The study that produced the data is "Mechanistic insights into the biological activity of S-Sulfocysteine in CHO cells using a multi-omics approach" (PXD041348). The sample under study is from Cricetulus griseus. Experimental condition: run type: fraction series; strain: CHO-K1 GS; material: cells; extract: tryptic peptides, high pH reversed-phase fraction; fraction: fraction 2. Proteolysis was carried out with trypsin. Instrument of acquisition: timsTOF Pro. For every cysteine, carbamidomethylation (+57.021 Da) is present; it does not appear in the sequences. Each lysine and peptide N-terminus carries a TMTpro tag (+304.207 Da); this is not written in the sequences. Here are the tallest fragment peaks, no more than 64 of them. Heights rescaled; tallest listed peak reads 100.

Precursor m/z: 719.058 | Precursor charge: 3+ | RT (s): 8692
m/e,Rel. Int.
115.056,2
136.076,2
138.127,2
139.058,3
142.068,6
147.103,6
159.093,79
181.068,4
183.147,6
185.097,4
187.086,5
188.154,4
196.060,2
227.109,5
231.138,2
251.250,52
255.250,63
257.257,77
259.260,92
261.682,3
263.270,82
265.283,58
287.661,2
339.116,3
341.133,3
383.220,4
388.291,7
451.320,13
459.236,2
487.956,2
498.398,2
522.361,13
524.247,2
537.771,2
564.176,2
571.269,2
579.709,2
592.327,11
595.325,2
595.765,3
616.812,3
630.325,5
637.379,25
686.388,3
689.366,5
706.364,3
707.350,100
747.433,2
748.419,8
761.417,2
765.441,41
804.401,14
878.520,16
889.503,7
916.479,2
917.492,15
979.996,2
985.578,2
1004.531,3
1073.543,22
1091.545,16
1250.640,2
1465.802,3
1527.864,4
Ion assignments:
| m/z | ion |
|---|---|
| 451.320 | y1 |
| 522.361 | y2 |
| 261.682 | y2(2+) |
| 637.379 | y3 |
| 765.441 | y4 |
| 383.220 | y4(2+) |
| 878.520 | y5 |
| 592.327 | b3 |
| 707.350 | b4 |
| 804.401 | b5 |
| 917.492 | b6 |
| 1004.531 | b7 |
| 1091.545 | b8 |
| 747.433 | y4-H2O |
| 748.419 | y4-NH3 |
| 1073.543 | b8-H2O |
| 159.093 | immonium W |
Best hit: ESADPLSSWLQDAK (prob. 99%)
Mods: only the fixed ones
Chemical formula: C83[13C]14H153N19[15N]4O31
Share of listed intensity explained: 41%
Bond coverage: 11 of 13
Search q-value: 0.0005